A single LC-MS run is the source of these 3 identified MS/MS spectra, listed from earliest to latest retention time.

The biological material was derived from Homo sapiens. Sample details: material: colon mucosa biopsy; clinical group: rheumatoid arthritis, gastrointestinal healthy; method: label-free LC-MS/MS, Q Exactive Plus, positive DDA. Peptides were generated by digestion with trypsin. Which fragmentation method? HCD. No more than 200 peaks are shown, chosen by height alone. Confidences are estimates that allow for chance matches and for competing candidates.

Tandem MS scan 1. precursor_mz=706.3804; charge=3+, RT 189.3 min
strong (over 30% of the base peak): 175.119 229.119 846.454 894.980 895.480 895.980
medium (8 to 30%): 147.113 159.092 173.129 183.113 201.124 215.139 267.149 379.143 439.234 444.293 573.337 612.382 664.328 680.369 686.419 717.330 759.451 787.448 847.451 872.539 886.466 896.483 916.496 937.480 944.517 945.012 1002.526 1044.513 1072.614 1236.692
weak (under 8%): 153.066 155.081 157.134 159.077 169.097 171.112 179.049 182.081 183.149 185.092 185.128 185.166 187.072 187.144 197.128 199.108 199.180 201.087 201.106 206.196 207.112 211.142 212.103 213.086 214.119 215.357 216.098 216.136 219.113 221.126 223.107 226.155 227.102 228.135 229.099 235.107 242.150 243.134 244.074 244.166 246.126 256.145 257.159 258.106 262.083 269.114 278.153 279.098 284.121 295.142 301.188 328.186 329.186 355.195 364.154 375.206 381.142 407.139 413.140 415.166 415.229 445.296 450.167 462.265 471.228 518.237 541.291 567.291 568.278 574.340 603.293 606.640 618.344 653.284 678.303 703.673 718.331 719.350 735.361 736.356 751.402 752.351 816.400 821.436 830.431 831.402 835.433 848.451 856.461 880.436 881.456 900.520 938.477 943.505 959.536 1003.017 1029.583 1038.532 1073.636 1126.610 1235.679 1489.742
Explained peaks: y1 at 175.119, a2 at 201.124, b2 at 229.119, y2-NH3 at 257.159, b3 at 328.186, b7-NH3(2+) at 375.206, y4 at 444.293, y4+i at 445.296, y5 at 573.337, y5+i at 574.340, y6 at 686.419, int(PANRYD) at 717.330, int(PANRYD)+i at 718.331, y7 at 846.454, y7+i at 847.451, y7+2i at 848.451, y15-NH3(2+) at 886.466, y15(2+) at 894.980, y15(2+)+i at 895.480, y15(2+)+2i at 895.980, y15(2+)+3i at 896.483, y16(2+) at 944.517, y16(2+)+i at 945.012, y8 at 959.536, b9 at 1044.513, y9 at 1072.614
Peptide: IDVPANRYDLLC[Carbamidomethyl]LEGLVR picked at isotope +1, probability 90%
Elemental formula: C93H154N26O28S
Intensity explained: 46%
Bond coverage: 9 of 17
From protein: Phenylalanine--tRNA ligase beta subunit (FARSB, Q9NSD9)
Residues: 65-82

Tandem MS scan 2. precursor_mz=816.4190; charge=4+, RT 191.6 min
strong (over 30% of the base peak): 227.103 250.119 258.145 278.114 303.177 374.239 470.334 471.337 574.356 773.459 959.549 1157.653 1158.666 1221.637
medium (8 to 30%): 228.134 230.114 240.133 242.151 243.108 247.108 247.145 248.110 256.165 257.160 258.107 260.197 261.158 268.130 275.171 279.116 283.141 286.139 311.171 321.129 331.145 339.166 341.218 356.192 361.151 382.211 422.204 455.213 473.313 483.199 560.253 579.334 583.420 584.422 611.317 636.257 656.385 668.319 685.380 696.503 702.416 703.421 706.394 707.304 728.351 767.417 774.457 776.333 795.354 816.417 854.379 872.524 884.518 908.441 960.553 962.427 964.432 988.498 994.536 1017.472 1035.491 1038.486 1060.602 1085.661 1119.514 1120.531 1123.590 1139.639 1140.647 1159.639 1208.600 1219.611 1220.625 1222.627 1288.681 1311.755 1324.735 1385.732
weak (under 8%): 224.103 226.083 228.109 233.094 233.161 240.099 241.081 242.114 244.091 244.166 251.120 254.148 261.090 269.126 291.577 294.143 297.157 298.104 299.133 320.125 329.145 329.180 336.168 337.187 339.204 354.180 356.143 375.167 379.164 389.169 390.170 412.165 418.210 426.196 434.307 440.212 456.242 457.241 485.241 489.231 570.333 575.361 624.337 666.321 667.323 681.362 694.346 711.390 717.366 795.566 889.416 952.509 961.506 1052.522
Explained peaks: int(SGP-H2O) at 224.103, int(NL) at 228.134, int(TQ) at 230.114, int(QE-H2O) at 240.099, int(SGP) at 242.114, int(LQ) at 242.151, int(QN) at 243.108, a2 at 250.119, a2+i at 251.120, y2-H2O at 257.160, int(QE) at 258.107, y2-NH3 at 258.145, b2-NH3 at 261.090, int(PTS-H2O) at 268.130, y2 at 275.171, b2 at 278.114, b2+i at 279.116, int(PTS) at 286.139, int(GSGP) at 299.133, int(NLT-H2O) at 311.171, int(QEA) at 329.145, int(NLT) at 329.180, int(LQN) at 356.192, b3-H2O at 361.151, y3 at 374.239, b3 at 379.164, int(QNLT) at 457.241, y4 at 473.313, y11-H2O(2+) at 570.333, y5 at 574.356, y5+i at 575.361, y11(2+) at 579.334, b5 at 636.257, y6-NH3 at 685.380, y6 at 702.416, y6+i at 703.421, b6 at 707.304, y7 at 773.459, y7+i at 774.457, b7-H2O at 776.333, y8 at 872.524, b8-H2O at 889.416, y9 at 959.549, y9+i at 960.553, b9 at 964.432, b10-H2O at 1017.472, b10 at 1035.491, y10 at 1060.602, y11-H2O at 1139.639, y11-H2O+i at 1140.647, y11 at 1157.653, y11+i at 1158.666, y12 at 1288.681, y13 at 1385.732
Peptide: NYTQEASLGALQNLTAGSGPMPTSVAQTVVQK picked at isotope +1, probability 90%
Elemental formula: C139H229N39O49S
Intensity explained: 49%
Bond coverage: 18 of 31
From protein: Plakophilin-2 (PKP2, Q99959)
Residues: 696-727

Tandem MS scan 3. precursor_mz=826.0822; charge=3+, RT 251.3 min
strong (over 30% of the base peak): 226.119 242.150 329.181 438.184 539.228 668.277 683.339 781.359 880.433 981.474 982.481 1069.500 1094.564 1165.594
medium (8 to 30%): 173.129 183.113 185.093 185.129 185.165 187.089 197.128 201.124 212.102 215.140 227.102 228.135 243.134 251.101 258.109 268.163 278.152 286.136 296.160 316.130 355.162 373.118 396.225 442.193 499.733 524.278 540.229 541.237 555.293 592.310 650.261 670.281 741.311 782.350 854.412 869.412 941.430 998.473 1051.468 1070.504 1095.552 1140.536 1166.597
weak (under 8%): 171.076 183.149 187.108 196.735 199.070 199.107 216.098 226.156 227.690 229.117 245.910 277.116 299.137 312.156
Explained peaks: int(TV-CO) at 173.129, int(TV-H2O) at 183.113, int(SP) at 185.093, int(AI) at 185.129, int(LT-H2O) at 197.128, int(TV) at 201.124, int(LT) at 215.140, int(QS) at 216.098, int(PQ) at 226.119, b2 at 242.150, int(LE) at 243.134, int(QE) at 258.109, y2 at 278.152, b3-NH3 at 312.156, int(EW) at 316.130, b3 at 329.181, int(PQE) at 355.162, y3 at 438.184, int(SPQE) at 442.193, y4 at 539.228, y4+i at 540.229, int(PQEW) at 541.237, y5-H2O at 650.261, y5 at 668.277, int(PQEWE) at 670.281, b6 at 683.339, y6 at 781.359, b7 at 869.412, y7 at 880.433, y8 at 981.474, y8+i at 982.481, b8 at 998.473, b9-H2O at 1051.468, b9 at 1069.500, b9+i at 1070.504, y9 at 1094.564, y10 at 1165.594, y10+i at 1166.597
Peptide: IQSPQEWEAIQALTVLETC[Carbamidomethyl]MK picked at isotope +1, probability 90%
Elemental formula: C108H175N27O35S2
Intensity explained: 78%
Bond coverage: 15 of 20
From protein: ADP-ribosylation factor-binding protein GGA1 (GGA1, Q9UJY5)
Residues: 55-75